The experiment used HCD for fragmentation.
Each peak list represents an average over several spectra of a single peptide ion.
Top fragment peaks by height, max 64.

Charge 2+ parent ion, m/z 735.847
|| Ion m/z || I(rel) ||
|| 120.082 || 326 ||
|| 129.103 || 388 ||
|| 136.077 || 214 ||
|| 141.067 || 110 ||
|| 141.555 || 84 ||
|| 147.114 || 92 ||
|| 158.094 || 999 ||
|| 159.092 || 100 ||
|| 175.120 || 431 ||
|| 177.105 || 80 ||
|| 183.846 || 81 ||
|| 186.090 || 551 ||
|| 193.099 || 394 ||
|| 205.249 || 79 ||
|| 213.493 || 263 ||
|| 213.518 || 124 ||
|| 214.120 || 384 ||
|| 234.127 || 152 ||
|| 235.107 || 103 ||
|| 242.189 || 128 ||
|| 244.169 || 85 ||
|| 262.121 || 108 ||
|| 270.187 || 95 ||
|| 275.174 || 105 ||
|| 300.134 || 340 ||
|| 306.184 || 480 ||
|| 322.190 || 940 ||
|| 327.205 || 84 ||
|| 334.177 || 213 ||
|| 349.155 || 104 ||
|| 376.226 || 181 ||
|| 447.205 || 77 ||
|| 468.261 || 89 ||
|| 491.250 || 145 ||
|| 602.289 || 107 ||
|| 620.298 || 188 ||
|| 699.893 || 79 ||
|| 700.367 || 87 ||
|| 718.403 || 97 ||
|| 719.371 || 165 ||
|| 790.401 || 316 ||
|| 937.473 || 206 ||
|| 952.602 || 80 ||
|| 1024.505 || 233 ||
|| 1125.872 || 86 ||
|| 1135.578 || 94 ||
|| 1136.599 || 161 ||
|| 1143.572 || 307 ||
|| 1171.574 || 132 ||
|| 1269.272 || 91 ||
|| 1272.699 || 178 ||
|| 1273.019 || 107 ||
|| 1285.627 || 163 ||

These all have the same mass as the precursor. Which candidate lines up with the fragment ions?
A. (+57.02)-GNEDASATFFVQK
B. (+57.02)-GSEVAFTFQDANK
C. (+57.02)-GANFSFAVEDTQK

Best fit: C
b and y ions with a match: 2 for A, 3 for B and 14 for C.

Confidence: confident, 99%
Ion assignments:
120.082,imm F
129.103,y1-H2O
147.114,y1
158.094,a2
186.090,b2
275.174,y2
300.134,b3
349.155,internal NFS
376.226,y3
447.205,b4
491.250,y4
602.289,y5-H2O
620.298,y5
719.371,y6
790.401,y7
937.473,y8
1024.505,y9
1171.574,y10
1285.627,y11